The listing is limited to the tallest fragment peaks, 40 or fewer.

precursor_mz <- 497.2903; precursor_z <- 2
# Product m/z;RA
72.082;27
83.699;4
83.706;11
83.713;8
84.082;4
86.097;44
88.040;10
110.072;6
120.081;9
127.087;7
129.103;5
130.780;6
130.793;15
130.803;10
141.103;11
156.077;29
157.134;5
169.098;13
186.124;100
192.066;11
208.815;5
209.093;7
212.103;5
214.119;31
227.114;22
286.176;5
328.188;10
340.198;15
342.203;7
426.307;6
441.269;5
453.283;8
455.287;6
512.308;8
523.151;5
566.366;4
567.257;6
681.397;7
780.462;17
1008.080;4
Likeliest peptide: NVVDIILAH
P(correct): 0.99
Calculated monoisotopic mass: 992.5655 Da
Share of listed intensity explained: 67%
Backbone bonds with an ion: 7 of 8
Precursor neutral mass: 992.566 Da
Order not fixed by the main ion series: N1-V2
Assignments:
72.082: V immonium
86.097: L/I immonium
88.040: D immonium
110.072: H immonium
156.077: y1
186.124: a2
214.119: b2
227.114: y2
328.188: internal-VDI
340.198: y3
342.203: internal-DII
441.269: internal-VDII
453.283: y4
455.287: internal-DIIL
566.366: y5
681.397: y6
780.462: y7

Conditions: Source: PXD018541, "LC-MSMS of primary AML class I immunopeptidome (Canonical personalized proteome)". Organism: Homo sapiens. About 98 million thawed leukemic blasts were snap-frozen. MHC class I peptides were immunopurified and analysed by label-free LC-MS/MS on a Q Exactive HF, mostly in two technical replicates per sample. Experimental condition: material: leukemic blasts; clinical group: acute myeloid leukemia; extract: MHC class I peptides. The peptides under study were measured in the absence of a protease digestion step. The instrument in this experiment was Q Exactive HF.